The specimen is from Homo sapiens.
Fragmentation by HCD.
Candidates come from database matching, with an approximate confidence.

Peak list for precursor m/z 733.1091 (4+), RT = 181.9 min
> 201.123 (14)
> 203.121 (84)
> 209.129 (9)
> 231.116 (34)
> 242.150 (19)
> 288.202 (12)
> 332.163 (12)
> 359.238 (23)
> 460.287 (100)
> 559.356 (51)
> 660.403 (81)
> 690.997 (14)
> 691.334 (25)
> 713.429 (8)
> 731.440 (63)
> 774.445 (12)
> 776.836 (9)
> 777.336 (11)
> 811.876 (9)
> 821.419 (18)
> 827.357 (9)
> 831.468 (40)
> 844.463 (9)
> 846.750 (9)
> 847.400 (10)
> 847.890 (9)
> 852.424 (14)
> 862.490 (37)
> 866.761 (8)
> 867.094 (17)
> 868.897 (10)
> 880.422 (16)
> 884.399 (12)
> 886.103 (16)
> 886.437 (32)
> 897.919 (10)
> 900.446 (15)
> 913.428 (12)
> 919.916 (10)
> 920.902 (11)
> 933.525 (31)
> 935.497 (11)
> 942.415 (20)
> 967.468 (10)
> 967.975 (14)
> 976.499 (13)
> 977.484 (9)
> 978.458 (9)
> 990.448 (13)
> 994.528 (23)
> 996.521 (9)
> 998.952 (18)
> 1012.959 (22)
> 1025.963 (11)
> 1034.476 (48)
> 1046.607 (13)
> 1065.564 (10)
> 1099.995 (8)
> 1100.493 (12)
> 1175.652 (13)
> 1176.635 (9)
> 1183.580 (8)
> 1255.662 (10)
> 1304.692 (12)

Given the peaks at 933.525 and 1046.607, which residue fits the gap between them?
The observed gap, 113.082, agrees with the residue mass of leucine or isoleucine (L/I), 113.084.

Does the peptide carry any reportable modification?
Yes, record carbamylation on the N-terminus and carbamidomethylation on C8.

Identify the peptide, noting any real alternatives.
(carb)-MVTPGHAC(cam)TQKFSHEEIAMATVTALR (confidence 98%)

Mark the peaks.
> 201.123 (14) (internal VT)
> 203.121 (84) (n/a)
> 209.129 (9) (n/a)
> 231.116 (34) (n/a)
> 242.150 (19) (n/a)
> 288.202 (12) (y2)
> 332.163 (12) (n/a)
> 359.238 (23) (y3)
> 460.287 (100) (y4)
> 559.356 (51) (y5)
> 660.403 (81) (y6)
> 690.997 (14) (n/a)
> 691.334 (25) (n/a)
> 713.429 (8) (y7-H2O)
> 731.440 (63) (y7)
> 774.445 (12) (n/a)
> 776.836 (9) (n/a)
> 777.336 (11) (n/a)
> 811.876 (9) (n/a)
> 821.419 (18) (n/a)
> 827.357 (9) (n/a)
> 831.468 (40) (n/a)
> 844.463 (9) (y8-H2O)
> 846.750 (9) (n/a)
> 847.400 (10) (n/a)
> 847.890 (9) (n/a)
> 852.424 (14) (y23(3+))
> 862.490 (37) (y8)
> 866.761 (8) (n/a)
> 867.094 (17) (n/a)
> 868.897 (10) (b15-H2O(2+))
> 880.422 (16) (n/a)
> 884.399 (12) (n/a)
> 886.103 (16) (y24(3+))
> 886.437 (32) (y24(3+) 13C)
> 897.919 (10) (n/a)
> 900.446 (15) (n/a)
> 913.428 (12) (n/a)
> 919.916 (10) (n/a)
> 920.902 (11) (n/a)
> 933.525 (31) (y9)
> 935.497 (11) (n/a)
> 942.415 (20) (b16(2+))
> 967.468 (10) (n/a)
> 967.975 (14) (n/a)
> 976.499 (13) (n/a)
> 977.484 (9) (n/a)
> 978.458 (9) (n/a)
> 990.448 (13) (b17-NH3(2+))
> 994.528 (23) (n/a)
> 996.521 (9) (n/a)
> 998.952 (18) (b17(2+))
> 1012.959 (22) (n/a)
> 1025.963 (11) (b18-NH3(2+))
> 1034.476 (48) (b18(2+))
> 1046.607 (13) (y10)
> 1065.564 (10) (n/a)
> 1099.995 (8) (b19(2+))
> 1100.493 (12) (b19(2+) 13C)
> 1175.652 (13) (y11)
> 1176.635 (9) (n/a)
> 1183.580 (8) (n/a)
> 1255.662 (10) (n/a)
> 1304.692 (12) (y12)

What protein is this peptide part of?
Fructose-bisphosphate aldolase A (ALDOA, P04075), residues 233 to 258.

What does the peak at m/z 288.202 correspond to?
The peak at m/z 288.202 is the ion y2, which here means the last 2 residues (LR), charge 1+.

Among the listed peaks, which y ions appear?
y2, y3, y4, y5, y6, y7, y8, y9, y10, y11, y12, y23 and y24.

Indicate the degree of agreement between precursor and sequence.
Error +1.0 ppm vs. calculated m/z 733.1084.